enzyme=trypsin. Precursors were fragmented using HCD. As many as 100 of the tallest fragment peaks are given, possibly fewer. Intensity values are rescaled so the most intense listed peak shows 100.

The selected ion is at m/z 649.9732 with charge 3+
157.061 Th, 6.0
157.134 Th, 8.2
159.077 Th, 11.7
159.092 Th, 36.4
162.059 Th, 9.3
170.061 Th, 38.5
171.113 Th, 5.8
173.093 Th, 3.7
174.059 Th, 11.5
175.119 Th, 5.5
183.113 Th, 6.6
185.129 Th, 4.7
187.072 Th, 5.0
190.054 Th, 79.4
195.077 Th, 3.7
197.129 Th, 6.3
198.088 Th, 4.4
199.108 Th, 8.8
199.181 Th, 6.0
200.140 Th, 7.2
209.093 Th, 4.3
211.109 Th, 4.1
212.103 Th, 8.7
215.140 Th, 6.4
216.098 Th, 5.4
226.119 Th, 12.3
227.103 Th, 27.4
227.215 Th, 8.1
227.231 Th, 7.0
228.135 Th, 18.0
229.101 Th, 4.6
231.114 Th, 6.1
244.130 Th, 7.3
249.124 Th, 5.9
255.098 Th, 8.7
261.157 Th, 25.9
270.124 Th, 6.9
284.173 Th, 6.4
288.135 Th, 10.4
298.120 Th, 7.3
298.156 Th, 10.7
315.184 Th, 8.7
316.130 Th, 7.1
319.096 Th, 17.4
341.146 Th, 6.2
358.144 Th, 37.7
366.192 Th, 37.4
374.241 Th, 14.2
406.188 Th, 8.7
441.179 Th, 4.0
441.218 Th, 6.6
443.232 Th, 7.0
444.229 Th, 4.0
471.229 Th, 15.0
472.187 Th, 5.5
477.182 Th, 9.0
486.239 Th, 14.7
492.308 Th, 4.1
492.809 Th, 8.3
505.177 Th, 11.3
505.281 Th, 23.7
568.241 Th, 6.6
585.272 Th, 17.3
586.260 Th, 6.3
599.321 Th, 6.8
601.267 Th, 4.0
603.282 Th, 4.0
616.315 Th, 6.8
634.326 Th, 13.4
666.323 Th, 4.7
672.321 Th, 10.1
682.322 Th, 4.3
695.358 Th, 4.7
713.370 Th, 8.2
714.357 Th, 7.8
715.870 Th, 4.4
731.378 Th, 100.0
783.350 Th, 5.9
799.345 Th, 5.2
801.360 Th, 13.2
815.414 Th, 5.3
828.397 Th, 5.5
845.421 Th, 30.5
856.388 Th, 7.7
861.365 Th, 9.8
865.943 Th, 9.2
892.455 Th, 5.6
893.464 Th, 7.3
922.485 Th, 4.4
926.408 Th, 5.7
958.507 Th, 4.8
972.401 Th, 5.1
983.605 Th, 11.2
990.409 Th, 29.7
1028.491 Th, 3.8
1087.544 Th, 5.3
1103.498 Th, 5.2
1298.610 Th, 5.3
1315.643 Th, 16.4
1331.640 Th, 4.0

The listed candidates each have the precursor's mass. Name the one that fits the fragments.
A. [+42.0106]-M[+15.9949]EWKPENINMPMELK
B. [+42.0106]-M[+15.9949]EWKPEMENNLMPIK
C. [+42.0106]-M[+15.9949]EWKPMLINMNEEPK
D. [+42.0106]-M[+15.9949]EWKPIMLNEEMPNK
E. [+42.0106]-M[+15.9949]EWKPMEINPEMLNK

Answer: E ([+42.0106]-M[+15.9949]EWKPMEINPEMLNK). Matched b and y ions stand at 5 for A, 7 for B, 7 for C, 8 for D and 17 for E.

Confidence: 99%
Marked peaks:
159.092: imm(W)
162.059: a1
190.054: b1
199.108: internal PE-28
200.140: internal IN-28
209.093: internal PE-18
212.103: internal NP
227.103: internal PE
228.135: internal IN
229.101: internal PM
244.130: y2-17
255.098: b2-64
261.157: y2
288.135: internal EW-28
298.120: internal EW-18
315.184: internal WK
316.130: internal EW
319.096: b2
341.146: internal NPE
358.144: internal PME
366.192: y6^2+
374.241: y3
441.179: b3-64
444.229: internal EWK
471.229: internal PMEI
472.187: internal NPEM
477.182: a3
486.239: internal KPME
505.177: b3
505.281: y4
585.272: internal PMEIN
616.315: y5-18
634.326: y5
666.323: b5-64
682.322: internal PMEINP
713.370: y6-18
714.357: y6-17
731.378: y6
815.414: y13^2+
828.397: y7-17
845.421: y7
861.365: b6
926.408: b7-64
958.507: y8
972.401: b7-18
990.409: b7
1087.544: y9
1103.498: b8
1298.610: y11-17
1315.643: y11